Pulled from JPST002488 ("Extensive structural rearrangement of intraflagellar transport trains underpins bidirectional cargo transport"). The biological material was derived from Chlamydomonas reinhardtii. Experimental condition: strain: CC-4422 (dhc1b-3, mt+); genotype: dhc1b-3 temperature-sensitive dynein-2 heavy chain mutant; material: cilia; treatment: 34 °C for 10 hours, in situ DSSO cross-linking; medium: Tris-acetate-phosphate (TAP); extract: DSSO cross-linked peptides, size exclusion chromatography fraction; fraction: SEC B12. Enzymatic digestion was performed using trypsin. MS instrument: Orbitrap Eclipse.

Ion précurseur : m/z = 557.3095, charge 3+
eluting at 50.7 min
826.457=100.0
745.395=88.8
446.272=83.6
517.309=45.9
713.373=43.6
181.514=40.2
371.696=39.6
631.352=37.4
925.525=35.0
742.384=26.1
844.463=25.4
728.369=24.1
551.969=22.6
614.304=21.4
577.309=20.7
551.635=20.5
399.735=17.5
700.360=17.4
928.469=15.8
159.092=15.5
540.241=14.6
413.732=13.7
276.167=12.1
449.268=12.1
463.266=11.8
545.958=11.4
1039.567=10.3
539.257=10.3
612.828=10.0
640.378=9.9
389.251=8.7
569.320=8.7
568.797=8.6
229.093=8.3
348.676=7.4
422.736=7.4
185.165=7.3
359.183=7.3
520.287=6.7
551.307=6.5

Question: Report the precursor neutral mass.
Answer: Mass (neutral) 1668.907 Da, computed as (m/z − 1.00728) × 3.

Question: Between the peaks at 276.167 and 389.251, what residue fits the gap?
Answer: The gap equals 113.084 and corresponds to leucine or isoleucine (L/I), which has a residue mass of 113.084.

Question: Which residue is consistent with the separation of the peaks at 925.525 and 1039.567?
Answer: Observed difference: 114.042. Matching residue: asparagine (N). Residue mass: 114.043.

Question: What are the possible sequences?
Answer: WGRVDVLVNNAGITR
Assignment confidence: near certain

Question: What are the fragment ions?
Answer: 159.092 imm(W), 229.093 NN internal, 276.167 y2, 348.676 b6-NH3++, 389.251 y3, 413.732 b7++, 422.736 y8++, 446.272 y4, 463.266 b8++, 517.309 y5, 520.287 b9++, 551.307 precursor-H2O+++, 551.635 precursor-NH3+++, 551.969 precursor-NH3+++ iso1, 568.797 b10-NH3++, 577.309 b10++, 612.828 b11++, 614.304 b5, 631.352 y6, 713.373 b6, 728.369 y7-NH3, 745.395 y7, 826.457 b7, 844.463 y8, 925.525 b8, 1039.567 b9

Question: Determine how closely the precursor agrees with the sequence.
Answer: The computed m/z is 557.3093; the error is therefore +0.4 ppm.